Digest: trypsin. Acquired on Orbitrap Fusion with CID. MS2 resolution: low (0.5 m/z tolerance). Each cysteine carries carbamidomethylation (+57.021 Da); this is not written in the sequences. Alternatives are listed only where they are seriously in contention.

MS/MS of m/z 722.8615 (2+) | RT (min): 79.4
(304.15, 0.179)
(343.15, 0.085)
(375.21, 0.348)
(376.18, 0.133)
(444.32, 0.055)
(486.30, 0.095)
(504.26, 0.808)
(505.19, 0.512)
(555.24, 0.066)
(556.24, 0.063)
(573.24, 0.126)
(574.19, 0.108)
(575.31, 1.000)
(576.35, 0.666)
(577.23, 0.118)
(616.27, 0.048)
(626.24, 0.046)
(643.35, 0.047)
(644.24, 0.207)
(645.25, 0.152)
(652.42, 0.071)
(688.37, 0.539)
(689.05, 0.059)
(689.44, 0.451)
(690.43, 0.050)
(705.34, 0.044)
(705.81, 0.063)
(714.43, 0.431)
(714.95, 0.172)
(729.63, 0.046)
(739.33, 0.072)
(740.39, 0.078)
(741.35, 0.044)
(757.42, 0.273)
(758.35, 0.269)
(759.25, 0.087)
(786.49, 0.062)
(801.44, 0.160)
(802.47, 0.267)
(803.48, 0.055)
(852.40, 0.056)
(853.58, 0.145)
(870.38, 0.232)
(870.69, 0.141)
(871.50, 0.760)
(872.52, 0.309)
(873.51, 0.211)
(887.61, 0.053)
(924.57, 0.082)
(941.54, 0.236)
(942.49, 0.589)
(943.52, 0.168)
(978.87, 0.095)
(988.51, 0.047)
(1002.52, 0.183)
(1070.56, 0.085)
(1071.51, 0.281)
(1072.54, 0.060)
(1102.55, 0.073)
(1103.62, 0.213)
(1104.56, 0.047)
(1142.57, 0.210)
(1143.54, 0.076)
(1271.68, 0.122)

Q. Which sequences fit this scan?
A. AAAETEALLAEAER (99%)

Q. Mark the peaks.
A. y2 = 304.15, y3 = 375.21, y4 = 504.26, y5 = 575.31, y6 = 688.37, y7 = 801.44, y8 = 872.52, y10 = 1102.55, b4 = 343.15, b5 = 444.32, b6 = 573.24, b7 = 644.24, b8 = 757.42, b9 = 870.38, b10 = 941.54, b11 = 1070.56, y4-18 = 486.30, b6-18 = 555.24, b7-18 = 626.24, b8-18 = 739.33, b8-17 = 740.39, b9-18 = 852.40, b8-17 iso1 = 741.35, y8 iso1 = 873.51